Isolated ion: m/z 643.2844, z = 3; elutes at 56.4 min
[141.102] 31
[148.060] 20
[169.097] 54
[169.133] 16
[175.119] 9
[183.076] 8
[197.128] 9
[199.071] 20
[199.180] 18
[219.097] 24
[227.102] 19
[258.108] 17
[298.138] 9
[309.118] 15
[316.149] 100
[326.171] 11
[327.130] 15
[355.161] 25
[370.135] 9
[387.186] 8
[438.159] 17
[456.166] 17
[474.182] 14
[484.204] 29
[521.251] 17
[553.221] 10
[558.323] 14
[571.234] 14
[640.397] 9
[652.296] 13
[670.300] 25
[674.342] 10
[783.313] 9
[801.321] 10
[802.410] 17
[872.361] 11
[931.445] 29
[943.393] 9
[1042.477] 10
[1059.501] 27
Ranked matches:
  EAGSEPVPEQESTEAAPAE (0.90)
Modifications: none; Elemental formula: C79H122N20O36; Bonds covered: 8 of 18; Source protein: Pre-mRNA 3'-end-processing factor FIP1 (Fip1l1, Q9D824); Position in protein: 563-581; Neutral mass: 1926.831 Da; Residues the ladder does not order: E1-G3, S4-E5, P8-A15
Ions assigned: 316.149 (y3), 484.204 (internal PEQE), 670.300 (b7), 355.161 (internal PEQ), 219.097 (y2), 148.060 (y1), 258.108 (b3), 327.130 (b4-H2O), 474.182 (b5), 571.234 (b6), 652.296 (b7-H2O), 326.171 (internal EPV), 553.221 (b6-H2O), 298.138 (y3-H2O), 387.186 (y4), 183.076 (b2-H2O)

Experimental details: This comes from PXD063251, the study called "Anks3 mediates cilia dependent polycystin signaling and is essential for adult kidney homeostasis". Organism: Mus musculus. Recorded for this sample: strain: Pkd1 flox/flox; Pax8rtTA; TetOCre; material: primary kidney cell culture; extract: anti-Anks3 immunoprecipitate, 75 kDa gel band. The enzyme used for digestion was trypsin. Instrument: Q Exactive Plus.